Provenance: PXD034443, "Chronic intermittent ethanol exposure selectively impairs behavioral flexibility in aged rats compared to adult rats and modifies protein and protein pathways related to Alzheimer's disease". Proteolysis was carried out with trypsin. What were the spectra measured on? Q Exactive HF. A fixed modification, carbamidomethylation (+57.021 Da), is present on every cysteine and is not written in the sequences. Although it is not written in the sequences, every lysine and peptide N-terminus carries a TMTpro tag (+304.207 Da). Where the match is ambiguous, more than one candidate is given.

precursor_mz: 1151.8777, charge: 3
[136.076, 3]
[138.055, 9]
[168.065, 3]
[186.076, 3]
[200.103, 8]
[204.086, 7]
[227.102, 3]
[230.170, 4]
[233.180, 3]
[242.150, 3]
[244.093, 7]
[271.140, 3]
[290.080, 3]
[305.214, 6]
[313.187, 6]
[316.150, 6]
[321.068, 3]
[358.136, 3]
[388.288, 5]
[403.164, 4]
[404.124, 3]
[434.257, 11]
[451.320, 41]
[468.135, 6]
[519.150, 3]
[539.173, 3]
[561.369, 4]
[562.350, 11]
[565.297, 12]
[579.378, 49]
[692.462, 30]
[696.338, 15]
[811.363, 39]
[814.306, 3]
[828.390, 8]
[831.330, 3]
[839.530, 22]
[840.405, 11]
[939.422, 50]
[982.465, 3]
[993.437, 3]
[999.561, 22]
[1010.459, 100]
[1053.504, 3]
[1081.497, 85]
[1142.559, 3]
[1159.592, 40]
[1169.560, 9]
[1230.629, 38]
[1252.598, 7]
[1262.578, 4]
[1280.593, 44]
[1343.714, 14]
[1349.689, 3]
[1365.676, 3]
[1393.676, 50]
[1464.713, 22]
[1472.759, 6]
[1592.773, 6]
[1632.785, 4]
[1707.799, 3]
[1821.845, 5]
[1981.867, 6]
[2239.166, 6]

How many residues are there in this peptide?
Number of residues: 24.

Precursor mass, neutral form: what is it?
3452.611 Da. Working: subtract the proton mass 1.00728 from the m/z, then multiply by 3.

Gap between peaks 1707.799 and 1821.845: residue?
Difference 114.046, in line with asparagine (N) (residue mass 114.043).

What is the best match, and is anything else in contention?
EMMDQAAAQLAQDNCELACCFIQK
Estimated confidence: 99%
Lower-ranked matches: none

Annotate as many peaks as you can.
200.103,int. QA
242.150,int. QL
244.093,int. DQ
271.140,int. QAA
290.080,int. CE
305.214,tag ion
313.187,int. AQL
321.068,int. CC
358.136,int. QDN
403.164,int. CEL
404.124,int. NCE
434.257,b_1
451.320,y_1
468.135,int. CCF
519.150,int. DNCE
539.173,int. ACCF
561.369,y_2-H2O
562.350,y_2-NH3
565.297,b_2
579.378,y_2
692.462,y_3
696.338,b_3
811.363,b_4
839.530,y_4
939.422,b_5
982.465,a_6
993.437,b_6-NH3
999.561,y_5
1010.459,b_6
1053.504,a_7
1081.497,b_7
1142.559,y_6-NH3
1159.592,y_6
1230.629,y_7
1252.598,a_9
1262.578,b_9-H2O
1280.593,b_9
1343.714,y_8
1365.676,a_10
1393.676,b_10
1464.713,b_11
1472.759,y_9
1592.773,b_12
1632.785,y_10
1707.799,b_13
1821.845,b_14
1981.867,b_15

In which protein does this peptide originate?
CCR4-NOT transcription complex, subunit 1 (Cnot1, G3V7M0), residues 1486 to 1509.